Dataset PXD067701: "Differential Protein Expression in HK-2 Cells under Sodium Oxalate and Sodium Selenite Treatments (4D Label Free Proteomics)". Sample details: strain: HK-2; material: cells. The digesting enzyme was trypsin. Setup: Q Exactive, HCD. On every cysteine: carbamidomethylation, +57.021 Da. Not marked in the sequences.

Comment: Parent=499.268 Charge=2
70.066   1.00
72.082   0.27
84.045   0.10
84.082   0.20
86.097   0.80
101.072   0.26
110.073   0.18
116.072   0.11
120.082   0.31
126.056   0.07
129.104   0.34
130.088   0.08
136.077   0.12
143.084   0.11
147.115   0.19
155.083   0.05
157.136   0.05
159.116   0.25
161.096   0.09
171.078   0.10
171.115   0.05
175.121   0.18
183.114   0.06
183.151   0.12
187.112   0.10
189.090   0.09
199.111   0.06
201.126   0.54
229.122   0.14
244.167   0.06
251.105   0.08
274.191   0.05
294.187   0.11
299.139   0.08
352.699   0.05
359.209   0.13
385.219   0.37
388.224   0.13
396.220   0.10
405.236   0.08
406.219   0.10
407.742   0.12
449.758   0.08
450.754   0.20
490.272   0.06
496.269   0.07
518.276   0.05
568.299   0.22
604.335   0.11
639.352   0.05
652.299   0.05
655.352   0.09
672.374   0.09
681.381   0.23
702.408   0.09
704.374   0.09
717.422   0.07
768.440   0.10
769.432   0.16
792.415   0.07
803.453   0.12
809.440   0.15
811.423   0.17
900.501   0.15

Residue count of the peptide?
It has 8 residues.

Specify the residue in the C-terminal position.
Arginine, written R.

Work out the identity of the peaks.
175.12 -> y1 +R; 274.19 -> y2 +V; 405.24 -> y3 +M; 568.30 -> y4 +Y; 681.38 -> y5 +L; 809.44 -> y6 +Q; 189.09 -> b2 +ST; 792.42 -> y6-NH3; 171.08 -> b2-H2O; 299.14 -> b3-H2O; 161.10 -> a2; 72.08 -> Imm-V; 84.05 -> Imm-Q-NH3; 86.10 -> Imm-L/I; 101.07 -> Imm-Q; 136.08 -> Imm-Y

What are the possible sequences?
STQLYMVR
Probability correct: 99%

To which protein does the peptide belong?
Cytoplasmic FMR1-interacting protein 1 (CYFIP1, Q7L576), residues 556 to 563.